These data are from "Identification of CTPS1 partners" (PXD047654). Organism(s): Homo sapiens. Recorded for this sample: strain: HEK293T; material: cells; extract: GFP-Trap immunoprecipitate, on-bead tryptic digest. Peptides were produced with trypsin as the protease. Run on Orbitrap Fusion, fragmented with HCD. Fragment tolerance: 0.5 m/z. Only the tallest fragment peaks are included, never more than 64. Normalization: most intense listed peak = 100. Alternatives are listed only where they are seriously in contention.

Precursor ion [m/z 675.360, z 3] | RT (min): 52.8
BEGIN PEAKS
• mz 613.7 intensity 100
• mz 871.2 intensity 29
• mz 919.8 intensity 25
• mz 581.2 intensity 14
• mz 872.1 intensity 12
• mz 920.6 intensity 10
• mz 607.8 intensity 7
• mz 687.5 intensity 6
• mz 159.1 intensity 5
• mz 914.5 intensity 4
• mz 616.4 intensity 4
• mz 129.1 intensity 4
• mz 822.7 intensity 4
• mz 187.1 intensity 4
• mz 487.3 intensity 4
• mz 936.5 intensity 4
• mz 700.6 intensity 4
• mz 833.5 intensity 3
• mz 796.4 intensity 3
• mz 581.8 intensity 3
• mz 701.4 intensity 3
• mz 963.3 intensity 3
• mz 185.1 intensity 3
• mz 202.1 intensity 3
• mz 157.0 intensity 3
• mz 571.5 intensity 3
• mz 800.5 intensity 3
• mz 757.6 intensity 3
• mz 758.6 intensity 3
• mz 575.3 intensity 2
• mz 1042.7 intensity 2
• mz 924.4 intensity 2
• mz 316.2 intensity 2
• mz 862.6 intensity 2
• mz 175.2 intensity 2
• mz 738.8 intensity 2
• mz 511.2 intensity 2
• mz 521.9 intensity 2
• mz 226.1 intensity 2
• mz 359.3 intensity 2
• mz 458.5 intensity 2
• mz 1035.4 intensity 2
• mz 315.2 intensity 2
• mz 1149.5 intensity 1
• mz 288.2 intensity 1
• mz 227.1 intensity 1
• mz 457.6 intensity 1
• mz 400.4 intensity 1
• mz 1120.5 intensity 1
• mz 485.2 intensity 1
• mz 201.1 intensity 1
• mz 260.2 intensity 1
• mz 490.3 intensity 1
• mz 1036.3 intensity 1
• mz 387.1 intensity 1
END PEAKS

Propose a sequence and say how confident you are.
VSPPEDEEVKNLAEKLAR
Probability correct: 0.99
Other contenders: nothing close

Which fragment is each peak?
  157.0 y1-18
  159.1 a2
  175.2 y1
  187.1 b2
  487.3 y4
  571.5 y10(2+)
  581.2 y15(3+)
  613.7 y16(3+)
  616.4 y5
  687.5 y6
  700.6 y12(2+)
  800.5 y7
  822.7 y14(2+)
  833.5 b15(2+)
  871.2 y15(2+)
  914.5 y8
  919.8 y16(2+)
  1042.7 y9

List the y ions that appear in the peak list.
y1, y4, y5, y6, y7, y8, y9, y10, y12, y14, y15 and y16.

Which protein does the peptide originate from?
SURP and G-patch domain-containing protein 1 (SUGP1, Q8IWZ8), residues 255 to 272.